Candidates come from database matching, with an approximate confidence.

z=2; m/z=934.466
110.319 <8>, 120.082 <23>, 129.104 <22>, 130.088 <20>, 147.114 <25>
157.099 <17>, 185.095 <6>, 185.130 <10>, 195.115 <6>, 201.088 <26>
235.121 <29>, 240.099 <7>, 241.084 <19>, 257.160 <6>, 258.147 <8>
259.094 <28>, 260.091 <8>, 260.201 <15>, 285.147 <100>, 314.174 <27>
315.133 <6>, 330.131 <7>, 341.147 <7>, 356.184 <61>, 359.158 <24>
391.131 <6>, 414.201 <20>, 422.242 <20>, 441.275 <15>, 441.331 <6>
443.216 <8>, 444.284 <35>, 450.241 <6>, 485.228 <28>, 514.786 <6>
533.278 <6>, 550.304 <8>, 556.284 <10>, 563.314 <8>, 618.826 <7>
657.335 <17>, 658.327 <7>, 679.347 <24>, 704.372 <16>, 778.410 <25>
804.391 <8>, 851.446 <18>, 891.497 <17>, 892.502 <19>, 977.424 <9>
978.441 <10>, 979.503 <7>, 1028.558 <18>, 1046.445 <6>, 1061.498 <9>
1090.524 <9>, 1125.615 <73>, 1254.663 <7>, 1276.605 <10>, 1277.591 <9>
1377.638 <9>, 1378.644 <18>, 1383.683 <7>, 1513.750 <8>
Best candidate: [+42.0106]-ELAEEEPHLVEQFQK 99%
Elemental formula: C83H126N20O29
Order not fixed by the main ion series: E1-L2, F13-Q14
Fragment annotation:
ion	m/z
immonium F	120.08
y1-18	129.10
y1-17	130.09
y1	147.11
internal LA	185.13
internal AE	201.09
internal PH	235.12
internal EE-18	241.08
y2-17	258.15
internal EE	259.09
b2	285.15
internal LAE	314.17
internal AEE	330.13
b3	356.18
y3	422.24
internal LAEE	443.22
b4	485.23
y8^2	514.79
y4-17	533.28
y4	550.30
y9^2	563.31
y10-18^2	618.83
y5	679.35
y6	778.41
y7	891.50
y7+i	892.50
b8	977.42
y8	1028.56
b9	1090.52
y9	1125.62
y10	1254.66
y11	1383.68

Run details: This one is from Homo sapiens. The digest was prepared with trypsin. The technique used to fragment the peptides was HCD.